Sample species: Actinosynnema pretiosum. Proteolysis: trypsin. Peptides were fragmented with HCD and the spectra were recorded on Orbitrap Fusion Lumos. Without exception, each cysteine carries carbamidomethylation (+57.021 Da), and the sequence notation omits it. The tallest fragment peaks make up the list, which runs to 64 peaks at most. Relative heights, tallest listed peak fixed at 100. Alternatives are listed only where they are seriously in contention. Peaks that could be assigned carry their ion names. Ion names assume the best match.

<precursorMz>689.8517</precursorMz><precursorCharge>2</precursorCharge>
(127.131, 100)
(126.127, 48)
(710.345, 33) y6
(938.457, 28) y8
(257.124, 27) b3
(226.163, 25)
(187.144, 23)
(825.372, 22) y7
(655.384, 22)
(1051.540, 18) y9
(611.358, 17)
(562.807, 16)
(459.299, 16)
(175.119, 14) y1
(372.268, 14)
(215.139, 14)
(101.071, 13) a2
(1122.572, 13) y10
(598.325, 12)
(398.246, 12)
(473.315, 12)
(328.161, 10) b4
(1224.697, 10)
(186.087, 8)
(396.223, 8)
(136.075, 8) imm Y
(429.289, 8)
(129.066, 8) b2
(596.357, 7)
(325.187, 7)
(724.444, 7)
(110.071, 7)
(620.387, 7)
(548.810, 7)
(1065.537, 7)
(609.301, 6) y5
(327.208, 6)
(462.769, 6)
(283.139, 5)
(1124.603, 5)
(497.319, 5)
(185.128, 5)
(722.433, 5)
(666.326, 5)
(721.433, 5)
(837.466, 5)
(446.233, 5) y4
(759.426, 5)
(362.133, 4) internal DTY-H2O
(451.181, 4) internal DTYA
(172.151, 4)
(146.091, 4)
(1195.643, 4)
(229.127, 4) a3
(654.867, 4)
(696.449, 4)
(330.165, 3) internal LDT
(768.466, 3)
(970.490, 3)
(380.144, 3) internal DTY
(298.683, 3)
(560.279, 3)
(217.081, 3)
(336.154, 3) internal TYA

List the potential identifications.
  AGQALLDTYAAER [0.99]

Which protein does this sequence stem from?
Epoxidase (KCV87_04045, A0A1U9Y7Q6), residues 323 to 335.